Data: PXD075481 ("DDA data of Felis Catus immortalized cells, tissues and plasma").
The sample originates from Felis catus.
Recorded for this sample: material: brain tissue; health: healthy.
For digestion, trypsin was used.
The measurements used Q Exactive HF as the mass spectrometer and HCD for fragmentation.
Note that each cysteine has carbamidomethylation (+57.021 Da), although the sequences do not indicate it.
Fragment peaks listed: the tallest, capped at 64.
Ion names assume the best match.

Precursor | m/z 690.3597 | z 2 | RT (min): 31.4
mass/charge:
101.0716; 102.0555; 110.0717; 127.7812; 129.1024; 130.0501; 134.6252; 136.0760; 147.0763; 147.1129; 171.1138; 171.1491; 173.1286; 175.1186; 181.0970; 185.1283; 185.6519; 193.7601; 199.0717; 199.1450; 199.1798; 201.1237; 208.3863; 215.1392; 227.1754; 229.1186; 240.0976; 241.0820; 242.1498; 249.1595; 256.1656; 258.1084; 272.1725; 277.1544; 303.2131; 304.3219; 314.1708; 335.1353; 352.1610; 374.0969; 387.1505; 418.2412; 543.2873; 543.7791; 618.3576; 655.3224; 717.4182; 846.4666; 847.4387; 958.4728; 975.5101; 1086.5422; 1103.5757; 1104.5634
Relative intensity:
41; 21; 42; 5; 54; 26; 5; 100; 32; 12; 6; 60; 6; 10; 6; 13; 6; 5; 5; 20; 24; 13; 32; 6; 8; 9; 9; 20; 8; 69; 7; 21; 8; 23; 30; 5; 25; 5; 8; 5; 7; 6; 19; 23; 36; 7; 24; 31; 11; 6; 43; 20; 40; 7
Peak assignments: immonium Q 101.0716; immonium E 102.0555; y1-18 129.1024; immonium Y 136.0760; y1 147.1129; SI-28 internal 173.1286; SI internal 201.1237; EV internal 229.1186; QE-18 internal 240.0976; LQ internal 242.1498; a2 249.1595; QE internal 258.1084; b2 277.1544; y2 303.2131; QEE internal 387.1505; y3 418.2412; y9-18^2+ 543.2873; y9-17^2+ 543.7791; y5 618.3576; y6 717.4182; y7 846.4666; y8 975.5101; y9-17 1086.5422; y9 1103.5757
Sequence: YLQEEVSIDRK
Match confidence: 0.99
Mods: none
Monoisotopic mass: 1378.7092 Da
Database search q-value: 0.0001
Taxon: Felis catus